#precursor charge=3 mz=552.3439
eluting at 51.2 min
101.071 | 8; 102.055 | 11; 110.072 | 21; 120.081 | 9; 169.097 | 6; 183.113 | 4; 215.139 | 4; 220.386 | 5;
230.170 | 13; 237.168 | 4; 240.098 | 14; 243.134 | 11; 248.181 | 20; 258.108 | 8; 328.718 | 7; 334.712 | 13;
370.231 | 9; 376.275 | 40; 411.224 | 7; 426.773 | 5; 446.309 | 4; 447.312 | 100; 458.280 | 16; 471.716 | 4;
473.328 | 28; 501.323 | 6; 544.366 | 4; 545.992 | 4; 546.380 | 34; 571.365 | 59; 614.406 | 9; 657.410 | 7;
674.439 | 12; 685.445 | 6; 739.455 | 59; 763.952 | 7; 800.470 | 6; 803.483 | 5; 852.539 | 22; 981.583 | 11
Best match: [TMT6plex]-DLLPALEQVAK[TMT6plex] (confidence 0.99)
Molecular formula: C70[13C]8H133N15[15N]2O21 | Error: +1.7 ppm | Bond coverage: 8 of 10 | Protein: Chaperonin GroEL (groL, A0A6P1ZMB9) | Location: 231-241 | Residues the ladder does not order: D1-L2, P4-A5
What each peak is: y(2) at 447.312, b(3) at 571.365, b(5) at 739.455, y(1) at 376.275, y(3) at 546.380, b(6) at 852.539, b(2) at 458.280, int(EQ-H2O) at 240.098, whole tag at 230.170, y(4) at 674.439, int(LE) at 243.134, Imm-E at 102.055, b(7) at 981.583, Imm-Q at 101.071, int(EQ) at 258.108, int(PALE) at 411.224, y(4)-NH3 at 657.410, int(PA) at 169.097, y(5) at 803.483, int(LE-CO) at 215.139

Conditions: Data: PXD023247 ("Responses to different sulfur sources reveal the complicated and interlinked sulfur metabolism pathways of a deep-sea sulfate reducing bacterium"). Species: Oceanidesulfovibrio marinus. Experimental condition: run type: fraction series; strain: CS1; material: cells. Protease for the digest: trypsin. The fragmentation method was HCD, and the measurements were made on Q Exactive Plus.